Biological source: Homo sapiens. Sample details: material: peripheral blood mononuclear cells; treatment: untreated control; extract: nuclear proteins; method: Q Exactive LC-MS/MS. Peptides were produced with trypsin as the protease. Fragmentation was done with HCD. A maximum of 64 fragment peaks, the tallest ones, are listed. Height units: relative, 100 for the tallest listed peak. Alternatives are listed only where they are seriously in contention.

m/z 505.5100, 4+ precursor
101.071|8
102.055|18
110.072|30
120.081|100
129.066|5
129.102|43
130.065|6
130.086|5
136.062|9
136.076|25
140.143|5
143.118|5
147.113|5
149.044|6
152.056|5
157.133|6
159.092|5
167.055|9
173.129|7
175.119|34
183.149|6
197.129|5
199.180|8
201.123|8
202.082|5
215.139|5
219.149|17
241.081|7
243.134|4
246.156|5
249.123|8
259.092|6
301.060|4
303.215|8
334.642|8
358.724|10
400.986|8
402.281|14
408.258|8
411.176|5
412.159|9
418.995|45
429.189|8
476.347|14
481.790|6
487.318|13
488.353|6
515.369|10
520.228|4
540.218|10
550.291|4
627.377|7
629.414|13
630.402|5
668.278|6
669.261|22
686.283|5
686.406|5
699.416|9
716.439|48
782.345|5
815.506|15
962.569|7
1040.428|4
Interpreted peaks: y1 (175.119); y2 (303.215); y3 (402.281); y4 (515.369); y5 (629.414); y6 (716.439); y6++ (358.724); y7 (815.506); y7++ (408.258); y8 (962.569); y8++ (481.790); b3 (429.189); b5 (686.283); y6-NH3 (699.416); b3-H2O (411.176); b3-NH3 (412.159); b4-NH3 (540.218); b5-H2O (668.278); b5-NH3 (669.261); b5-H2O++ (334.642); b6-NH3 (782.345); b8-NH3 (1040.428); b8-H2O++ (520.228); a1 (101.071); internal-SN (202.082); internal-EI-CO (215.139); internal-EE-H2O (241.081); internal-EI (243.134); internal-EE (259.092); Imm-E (102.055); Imm-H (110.072); Imm-F (120.081); Imm-Y (136.076)
Possible sequences:
1. QYHQEIEEFVSNLVKR 0.90
Mods: none; Molecular formula: C90H139N25O28; Precursor mass error: -5.6 ppm; Matched intensity: 62%; Bonds covered: 10 of 15; From protein: Zinc finger CCHC domain-containing protein 8 (ZCCHC8, Q6NZY4); Precursor neutral mass: 2018.011 Da